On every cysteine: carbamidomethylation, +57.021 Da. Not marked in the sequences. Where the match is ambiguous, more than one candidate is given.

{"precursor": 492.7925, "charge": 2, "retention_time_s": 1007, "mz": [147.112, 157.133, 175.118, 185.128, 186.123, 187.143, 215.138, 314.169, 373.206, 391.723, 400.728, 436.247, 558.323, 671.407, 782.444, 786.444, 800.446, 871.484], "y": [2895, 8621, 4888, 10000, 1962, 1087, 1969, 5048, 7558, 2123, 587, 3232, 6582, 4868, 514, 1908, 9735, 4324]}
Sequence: LAELGKPEK (prob. 0.99)
Chemical formula: C44H77N11O14; Calculated monoisotopic mass: 983.5651 Da; Explained intensity: 87%; Cleavages seen: 6 of 8; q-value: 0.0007
Peak labels: 147.112: y1, 373.206: y3, 558.323: y5, 671.407: y6, 800.446: y7, 400.728: y7²⁺, 871.484: y8, 436.247: y8²⁺, 185.128: b2, 314.169: b3, 782.444: y7-H2O, 391.723: y7-H2O²⁺, 157.133: a2, 186.123: internal GK

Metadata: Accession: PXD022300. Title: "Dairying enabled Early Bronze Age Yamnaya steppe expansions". Ancient dental calculus from individuals of the western Eurasian steppe, from the Eneolithic to the Late Bronze Age, was analysed by shotgun palaeoproteomics. The aim was to detect dietary milk proteins and their animal source, and to test whether dairying began at the start of the Early Bronze Age. Each run is one individual's calculus extract. Cleavage enzyme: trypsin. Data acquired on Q Exactive HF.